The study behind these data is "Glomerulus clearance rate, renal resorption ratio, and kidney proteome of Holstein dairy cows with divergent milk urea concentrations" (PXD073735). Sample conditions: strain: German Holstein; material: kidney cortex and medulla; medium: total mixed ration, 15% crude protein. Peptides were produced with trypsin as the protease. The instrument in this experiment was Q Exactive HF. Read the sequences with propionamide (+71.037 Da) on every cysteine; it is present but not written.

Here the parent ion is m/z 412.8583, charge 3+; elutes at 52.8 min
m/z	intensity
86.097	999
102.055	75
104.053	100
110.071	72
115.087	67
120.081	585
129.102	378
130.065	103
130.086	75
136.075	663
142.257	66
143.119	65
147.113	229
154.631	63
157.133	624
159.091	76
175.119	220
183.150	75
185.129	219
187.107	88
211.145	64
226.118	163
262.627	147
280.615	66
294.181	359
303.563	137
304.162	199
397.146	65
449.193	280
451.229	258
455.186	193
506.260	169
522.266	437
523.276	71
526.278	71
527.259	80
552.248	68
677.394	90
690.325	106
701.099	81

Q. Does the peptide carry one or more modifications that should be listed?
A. No, none.

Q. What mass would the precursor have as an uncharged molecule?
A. 1235.553 Da, obtained as 3 × (m/z − 1.00728).

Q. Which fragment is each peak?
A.
175.119,y(1) +R
304.162,y(2) +E
451.229,y(3) +F
226.118,y(3)^2+
522.266,y(4) +A
455.186,b(3) +MHW
102.055,immonium E
104.053,immonium M
110.071,immonium H
120.081,immonium F
136.075,immonium Y
159.091,immonium W

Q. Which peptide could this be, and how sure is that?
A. MHWPYAFER
Posterior probability: 0.99

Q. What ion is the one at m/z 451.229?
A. The ion observed at m/z 451.229 is y(3). It represents the last 3 residues (FER), charge 1+.

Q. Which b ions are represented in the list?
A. b3.

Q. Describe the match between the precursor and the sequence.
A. We calculate m/z 412.8588, so the error is -1.2 ppm.